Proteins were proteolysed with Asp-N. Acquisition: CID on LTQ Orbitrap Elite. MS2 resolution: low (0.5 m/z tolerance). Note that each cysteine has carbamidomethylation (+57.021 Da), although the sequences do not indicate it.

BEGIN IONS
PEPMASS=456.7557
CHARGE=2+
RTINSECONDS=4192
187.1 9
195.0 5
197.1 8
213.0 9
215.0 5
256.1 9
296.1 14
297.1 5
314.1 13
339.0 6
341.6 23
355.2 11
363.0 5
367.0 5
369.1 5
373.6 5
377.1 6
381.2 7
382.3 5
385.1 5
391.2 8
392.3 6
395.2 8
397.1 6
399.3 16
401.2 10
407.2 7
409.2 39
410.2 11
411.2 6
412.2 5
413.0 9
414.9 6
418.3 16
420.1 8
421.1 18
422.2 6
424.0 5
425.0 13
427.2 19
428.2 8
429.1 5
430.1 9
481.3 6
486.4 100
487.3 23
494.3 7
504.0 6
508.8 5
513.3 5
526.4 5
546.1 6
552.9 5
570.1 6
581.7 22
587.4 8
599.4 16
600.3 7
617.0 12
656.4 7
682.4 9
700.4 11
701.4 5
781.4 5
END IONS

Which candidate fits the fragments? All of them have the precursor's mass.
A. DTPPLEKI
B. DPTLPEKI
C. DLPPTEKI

Option B: DPTLPEKI.

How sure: secure
Fragment ions: {"y4": 486.4, "y5": 599.4, "y6": 700.4, "b2": 213.0, "b3": 314.1, "b4": 427.2, "b7": 781.4, "y6-18": 682.4, "b2-18": 195.0, "b3-18": 296.1, "b4-18": 409.2, "y7(2+) or a4": 399.3, "b4-18 iso1": 410.2, "y4 iso1": 487.3, "y5 iso1": 600.3, "y6 iso1": 701.4}